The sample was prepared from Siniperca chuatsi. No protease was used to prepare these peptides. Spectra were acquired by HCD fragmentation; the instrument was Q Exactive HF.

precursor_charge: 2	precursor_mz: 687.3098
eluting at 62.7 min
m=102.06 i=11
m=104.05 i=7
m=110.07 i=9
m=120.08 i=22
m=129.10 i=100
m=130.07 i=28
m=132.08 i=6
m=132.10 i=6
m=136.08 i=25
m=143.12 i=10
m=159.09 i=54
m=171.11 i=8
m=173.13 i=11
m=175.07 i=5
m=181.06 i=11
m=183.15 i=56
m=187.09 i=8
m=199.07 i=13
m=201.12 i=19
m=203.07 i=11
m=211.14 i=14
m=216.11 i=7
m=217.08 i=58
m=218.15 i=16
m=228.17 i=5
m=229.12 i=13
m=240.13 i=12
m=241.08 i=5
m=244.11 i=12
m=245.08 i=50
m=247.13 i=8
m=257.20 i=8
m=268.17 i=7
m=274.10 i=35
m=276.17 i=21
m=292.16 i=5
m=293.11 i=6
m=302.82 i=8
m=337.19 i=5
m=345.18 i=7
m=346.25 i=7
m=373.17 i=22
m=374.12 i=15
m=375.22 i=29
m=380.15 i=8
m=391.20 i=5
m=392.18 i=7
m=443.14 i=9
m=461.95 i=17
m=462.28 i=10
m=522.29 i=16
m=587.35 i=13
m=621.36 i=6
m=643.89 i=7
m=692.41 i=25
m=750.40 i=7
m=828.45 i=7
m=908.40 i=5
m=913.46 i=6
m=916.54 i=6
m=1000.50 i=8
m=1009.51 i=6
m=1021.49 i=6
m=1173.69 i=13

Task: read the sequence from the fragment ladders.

Precursor m/z 687.3098, charge 2+, neutral mass 1372.605 Da.

y ions, from the C-terminus, starting at water plus a proton (19.018):
y1 132.10: +113.08 = L/I
y2 247.13: +115.03 = D
y3 375.22: +128.09 = K
y4 522.29: +147.07 = F
y5 621.36: +99.07 = V
y6 750.40: +129.04 = E
y7 913.46: +163.06 = Y
y8 1000.50: +87.04 = S
Step from the final y ion to the whole peptide (MH+): 373.11 = unidentified residues

Starting from a proton (1.007), the b series reads from the N-terminus:
b2 245.08: +244.07 = a gap (could be D + E, or M(+15.99) + P, in either order)
b3 374.12: +129.04 = E

What the steps support is [gap 244.07]ESYEVFKDL; they leave the rest open. Mass does not tell L from I, so L stands for either.

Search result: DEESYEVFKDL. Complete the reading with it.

Gap 244.07 -> DE (244.070)
Total: 1372.603 Da calculated, 1372.605 Da from the precursor.

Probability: 0.99
Matched peaks:
imm(E)	102.06
imm(F)	120.08
y1+	132.10
imm(Y)	136.08
a2+	217.08
y2-H2O+	229.12
b2+	245.08
y2+	247.13
b3+	374.12
y3+	375.22
int(ESY)	380.15
int(FKD)	391.20
int(YEV)	392.18
b4-H2O+	443.14
y4+	522.29
y5+	621.36
y6+	750.40
y7+	913.46
y8+	1000.50